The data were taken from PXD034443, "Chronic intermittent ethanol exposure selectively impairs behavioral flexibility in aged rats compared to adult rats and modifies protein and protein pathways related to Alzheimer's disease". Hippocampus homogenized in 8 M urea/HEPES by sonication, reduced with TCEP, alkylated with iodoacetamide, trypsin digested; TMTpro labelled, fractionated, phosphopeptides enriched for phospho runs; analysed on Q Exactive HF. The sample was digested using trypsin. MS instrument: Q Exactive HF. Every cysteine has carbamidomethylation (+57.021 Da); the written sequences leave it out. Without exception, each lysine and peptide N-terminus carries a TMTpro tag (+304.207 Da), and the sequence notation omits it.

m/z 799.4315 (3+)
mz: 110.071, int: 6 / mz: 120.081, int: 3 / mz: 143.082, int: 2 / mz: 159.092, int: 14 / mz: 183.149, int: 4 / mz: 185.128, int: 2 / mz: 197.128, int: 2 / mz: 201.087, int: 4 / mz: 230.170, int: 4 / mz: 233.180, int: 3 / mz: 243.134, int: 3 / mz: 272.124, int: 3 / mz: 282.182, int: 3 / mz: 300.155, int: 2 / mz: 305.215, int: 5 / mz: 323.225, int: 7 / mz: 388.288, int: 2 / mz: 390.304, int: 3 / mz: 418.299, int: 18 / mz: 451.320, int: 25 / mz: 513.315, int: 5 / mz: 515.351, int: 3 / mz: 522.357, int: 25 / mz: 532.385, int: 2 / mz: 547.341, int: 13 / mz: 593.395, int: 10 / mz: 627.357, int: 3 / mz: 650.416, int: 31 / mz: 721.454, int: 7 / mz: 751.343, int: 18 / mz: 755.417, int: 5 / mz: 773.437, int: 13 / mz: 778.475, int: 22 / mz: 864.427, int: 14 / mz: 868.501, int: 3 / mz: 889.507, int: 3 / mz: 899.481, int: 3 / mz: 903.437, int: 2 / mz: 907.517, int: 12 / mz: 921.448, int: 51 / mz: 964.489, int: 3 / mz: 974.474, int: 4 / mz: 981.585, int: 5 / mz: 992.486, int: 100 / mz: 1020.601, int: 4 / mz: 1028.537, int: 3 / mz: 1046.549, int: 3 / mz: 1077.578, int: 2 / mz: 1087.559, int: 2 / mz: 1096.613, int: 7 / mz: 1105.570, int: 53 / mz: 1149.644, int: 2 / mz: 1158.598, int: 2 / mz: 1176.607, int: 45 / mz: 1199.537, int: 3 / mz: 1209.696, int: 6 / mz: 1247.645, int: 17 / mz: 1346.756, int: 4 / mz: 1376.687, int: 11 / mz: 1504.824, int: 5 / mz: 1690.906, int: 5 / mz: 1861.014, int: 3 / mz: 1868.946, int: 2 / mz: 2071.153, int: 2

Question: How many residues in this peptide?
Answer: 19 amino acid residues.

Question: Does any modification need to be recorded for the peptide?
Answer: No modification to report.

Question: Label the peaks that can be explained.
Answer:
  451.32 y1 +K
  522.36 y2 +A
  593.40 y3 +A
  650.42 y4 +G
  721.45 y5 +A
  778.48 y6 +G
  907.52 y7 +E
  1020.60 y8 +I
  1149.64 y9 +E
  751.34 b4
  864.43 b5 +L
  921.45 b6 +G
  992.49 b7 +A
  1105.57 b8 +L
  1176.61 b9 +A
  1247.65 b10 +A
  1376.69 b11 +E
  889.51 y7-H2O
  903.44 b6-H2O
  974.47 b7-H2O
  1087.56 b8-H2O
  1158.60 b9-H2O
  964.49 a7
  1077.58 a8
  143.08 int(AA)
  185.13 int(AL)
  201.09 int(AE)
  243.13 int(EI)
  272.12 int(AAE)
  300.16 int(IEG)
  305.22 cleaved tag

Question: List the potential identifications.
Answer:
1. DDTDLGALAAEIEGAGAAK | 0.99